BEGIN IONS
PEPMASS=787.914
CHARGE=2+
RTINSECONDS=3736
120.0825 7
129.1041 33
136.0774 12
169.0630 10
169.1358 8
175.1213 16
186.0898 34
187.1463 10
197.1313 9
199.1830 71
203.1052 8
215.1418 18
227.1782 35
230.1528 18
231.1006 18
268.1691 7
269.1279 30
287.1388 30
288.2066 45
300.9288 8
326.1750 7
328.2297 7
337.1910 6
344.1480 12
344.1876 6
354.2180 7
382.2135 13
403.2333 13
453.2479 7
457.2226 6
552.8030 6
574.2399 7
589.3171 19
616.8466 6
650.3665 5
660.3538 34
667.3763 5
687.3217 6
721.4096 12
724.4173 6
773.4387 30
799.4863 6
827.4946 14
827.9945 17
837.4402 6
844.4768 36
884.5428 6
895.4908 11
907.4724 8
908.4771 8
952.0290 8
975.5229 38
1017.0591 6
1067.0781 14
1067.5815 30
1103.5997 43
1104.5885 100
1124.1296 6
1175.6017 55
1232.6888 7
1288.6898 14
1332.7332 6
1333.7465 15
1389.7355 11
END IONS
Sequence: GQTLAEMALAWDLR (99%)
Formula: C69H111N19O21S
Share of listed intensity explained: 39%
Observed mass: 1573.813 Da
Order not fixed by the main ion series: G1-Q2, A5-E6
Interpreted peaks: [(175.1213, "y1+"), (288.2066, "y2+"), (403.2333, "y3+"), (589.3171, "y4+"), (660.3538, "y5+"), (773.4387, "y6+"), (844.4768, "y7+"), (975.5229, "y8+"), (1175.6017, "y10+"), (1288.6898, "y11+"), (1389.7355, "y12+"), (186.0898, "b2+"), (287.1388, "b3+"), (169.0630, "b2-NH3+"), (269.1279, "b3-H2O+"), (382.2135, "b4-H2O+"), (453.2479, "b5-H2O+")]

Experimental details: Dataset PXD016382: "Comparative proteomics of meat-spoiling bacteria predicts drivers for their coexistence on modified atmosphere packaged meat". Sample conditions: material: bacterial cells; medium: meat simulation medium; time: exponential growth phase. Enzymatic digestion was performed using trypsin. Spectra from Q Exactive HF-X, fragmentation method HCD.